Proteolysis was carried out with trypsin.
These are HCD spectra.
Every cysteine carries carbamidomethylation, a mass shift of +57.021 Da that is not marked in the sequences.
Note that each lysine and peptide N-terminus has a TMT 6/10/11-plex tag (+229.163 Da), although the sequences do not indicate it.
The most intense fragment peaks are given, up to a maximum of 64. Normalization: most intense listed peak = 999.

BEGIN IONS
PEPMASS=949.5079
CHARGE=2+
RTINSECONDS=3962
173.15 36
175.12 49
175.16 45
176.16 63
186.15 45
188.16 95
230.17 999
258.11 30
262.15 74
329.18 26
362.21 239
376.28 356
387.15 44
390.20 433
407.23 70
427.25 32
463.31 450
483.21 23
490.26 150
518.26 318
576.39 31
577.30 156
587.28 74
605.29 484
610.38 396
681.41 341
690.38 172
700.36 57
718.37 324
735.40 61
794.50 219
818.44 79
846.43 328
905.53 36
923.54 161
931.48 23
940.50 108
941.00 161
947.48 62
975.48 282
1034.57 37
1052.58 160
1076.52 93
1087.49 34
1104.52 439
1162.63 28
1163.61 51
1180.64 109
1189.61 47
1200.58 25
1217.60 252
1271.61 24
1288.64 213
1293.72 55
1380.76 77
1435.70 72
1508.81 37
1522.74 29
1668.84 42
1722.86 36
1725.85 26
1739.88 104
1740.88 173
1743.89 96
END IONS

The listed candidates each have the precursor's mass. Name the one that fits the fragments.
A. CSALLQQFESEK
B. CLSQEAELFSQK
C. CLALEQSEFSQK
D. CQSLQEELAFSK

D - CQSLQEELAFSK.

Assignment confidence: high
Ion assignments: {"230.17": "cleaved tag", "605.29": "b3", "463.31": "y2", "1104.52": "b7", "390.20": "b1", "610.38": "y3", "376.28": "y1", "681.41": "y4", "846.43": "b5", "718.37": "b4", "518.26": "b2", "975.48": "b6", "1217.60": "b8", "362.21": "a1", "794.50": "y5", "1288.64": "b9", "690.38": "a4", "923.54": "y6", "941.00": "prec-NH3++", "1052.58": "y7", "577.30": "a3", "490.26": "a2", "1180.64": "y8", "940.50": "prec-H2O++", "1076.52": "a7", "818.44": "a5", "1380.76": "y10", "587.28": "b3-H2O", "1435.70": "b10", "947.48": "a6", "700.36": "b4-H2O", "1293.72": "y9", "1163.61": "y8-NH3", "1189.61": "a8", "387.15": "internal QEE", "1034.57": "y7-H2O", "1508.81": "y11", "905.53": "y6-H2O", "1087.49": "b7-NH3", "258.11": "internal QE", "1522.74": "b11", "1162.63": "y8-H2O", "329.18": "internal QSL", "1200.58": "b8-NH3", "1271.61": "b9-NH3"}